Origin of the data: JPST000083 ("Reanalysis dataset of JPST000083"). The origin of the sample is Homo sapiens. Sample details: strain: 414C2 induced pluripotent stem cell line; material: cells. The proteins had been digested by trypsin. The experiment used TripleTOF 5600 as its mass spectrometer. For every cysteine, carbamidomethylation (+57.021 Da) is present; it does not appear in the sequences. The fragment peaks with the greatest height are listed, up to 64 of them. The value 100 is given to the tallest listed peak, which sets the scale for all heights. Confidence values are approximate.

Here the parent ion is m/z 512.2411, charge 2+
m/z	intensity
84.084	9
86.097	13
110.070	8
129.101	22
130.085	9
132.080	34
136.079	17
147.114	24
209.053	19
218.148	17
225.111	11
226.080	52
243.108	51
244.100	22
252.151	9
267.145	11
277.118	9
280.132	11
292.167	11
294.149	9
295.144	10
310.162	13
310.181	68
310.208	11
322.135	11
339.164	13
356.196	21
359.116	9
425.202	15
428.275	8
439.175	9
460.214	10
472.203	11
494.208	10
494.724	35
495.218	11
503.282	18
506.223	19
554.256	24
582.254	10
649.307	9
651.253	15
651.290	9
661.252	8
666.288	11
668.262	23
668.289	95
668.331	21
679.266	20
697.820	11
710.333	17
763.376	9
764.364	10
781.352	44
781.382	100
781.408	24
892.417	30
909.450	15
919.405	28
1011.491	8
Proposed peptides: {"NQLNEDYK": "confident"}
Formula: C43H66N12O17 | Monoisotopic mass: 1022.4669 Da | Precursor mass error: +0.7 ppm | Share of listed intensity explained: 51% | Protein match: Ubiquitin carboxyl-terminal hydrolase 48 (USP48, Q86UV5) | Protein positions: 569-576 | Precursor neutral mass: 1022.468 Da | Residues the ladder does not order: none
Fragment assignments: 86.097 immonium L/I | 130.085 y1-NH3 | 136.079 immonium Y | 147.114 y1 | 226.080 b2-NH3 | 243.108 b2 | 292.167 y2-H2O | 310.181 y2 | 339.164 b3-NH3 | 356.196 b3 | 425.202 y3 | 472.203 internal-LNED | 554.256 y4 | 582.254 b5-NH3 | 651.253 y5-NH3 | 668.289 y5 | 763.376 y6-H2O | 764.364 y6-NH3 | 781.382 y6 | 892.417 y7-NH3 | 909.450 y7